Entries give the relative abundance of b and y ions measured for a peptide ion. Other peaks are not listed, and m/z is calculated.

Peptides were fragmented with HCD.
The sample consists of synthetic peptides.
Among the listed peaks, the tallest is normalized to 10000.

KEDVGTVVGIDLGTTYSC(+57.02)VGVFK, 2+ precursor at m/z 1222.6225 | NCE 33
1616.799: 3650 [y15] / 1218.582: 4058 [y11] / 1060.513: 3521 [y9] / 959.466: 3323 [y8] / 828.446: 3896 [b8] / 796.402: 3420 [y7]
729.378: 6279 [b7] / 630.309: 3542 [b6] / 472.240: 3870 [b4] / 450.271: 9194 [y4] / 393.250: 2654 [y3] / 373.172: 7476 [b3]
294.181: 10000 [y2] / 258.145: 3264 [b2] / 147.113: 3508 [y1]

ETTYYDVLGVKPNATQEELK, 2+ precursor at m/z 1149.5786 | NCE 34
1803.949: 790 [y16] / 1640.885: 955 [y15] / 1525.858: 833 [y14] / 1426.790: 3611 [y13] / 1313.706: 5923 [y12] / 1256.684: 1070 [y11]
1157.616: 4534 [y10] / 1141.541: 235 [b10] / 1042.473: 497 [b9] / 1029.521: 10000 [y9] / 932.468: 549 [y8] / 902.478: 319 [y16(2+)]
872.367: 546 [b7] / 820.946: 504 [y15(2+)] / 818.425: 1016 [y7] / 773.299: 1420 [b6] / 763.433: 352 [y14(2+)] / 747.388: 1044 [y6]
713.899: 295 [y13(2+)] / 658.272: 443 [b5] / 646.341: 598 [y5] / 518.282: 1002 [y4] / 495.209: 1155 [b4] / 389.239: 677 [y3]
332.145: 1781 [b3] / 260.197: 1525 [y2] / 231.098: 679 [b2] / 147.113: 1550 [y1]

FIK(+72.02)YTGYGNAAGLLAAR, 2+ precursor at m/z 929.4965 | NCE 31
1710.917: 74 [y16] / 1597.833: 1676 [y15] / 1397.717: 10000 [y14] / 1258.610: 179 [b11] / 1234.654: 8530 [y13] / 1133.606: 7266 [y12]
1076.585: 3506 [y11] / 945.472: 678 [b7] / 913.521: 5312 [y10] / 856.500: 1121 [y9] / 806.922: 109 [b15(2+)] / 799.420: 152 [y15(2+)]
742.457: 882 [y8] / 725.387: 263 [b5] / 671.420: 1230 [y7] / 658.320: 205 [b12(2+)] / 624.339: 138 [b4] / 600.383: 785 [y6]
594.290: 216 [b10(2+)] / 538.796: 182 [y11(2+)] / 461.276: 8677 [b3] / 430.277: 1691 [y4] / 317.193: 3018 [y3] / 261.160: 3838 [b2]
246.156: 3276 [y2] / 175.119: 3599 [y1]

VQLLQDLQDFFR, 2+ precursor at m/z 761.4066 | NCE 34
1294.679: 6094 [y10] / 1181.595: 4897 [y9] / 1068.511: 3438 [y8] / 940.452: 3359 [y7] / 825.425: 3496 [y6] / 712.341: 1571 [y5]
584.283: 1316 [y4] / 469.256: 3145 [y3] / 341.218: 3362 [b3] / 228.134: 10000 [b2] / 175.119: 4702 [y1]

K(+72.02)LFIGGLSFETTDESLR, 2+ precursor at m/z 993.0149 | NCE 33
1671.822: 1891 [y15] / 1524.754: 3059 [y14] / 1411.670: 9888 [y13] / 1354.649: 2333 [y12] / 1297.627: 948 [y11] / 1184.543: 5605 [y10]
1097.511: 1962 [y9] / 950.443: 1779 [y8] / 821.400: 1992 [y7] / 720.352: 717 [y6] / 504.278: 2578 [y4] / 461.276: 10000 [b3]
375.235: 1295 [y3] / 314.207: 6235 [b2] / 288.203: 2605 [y2] / 175.119: 2778 [y1]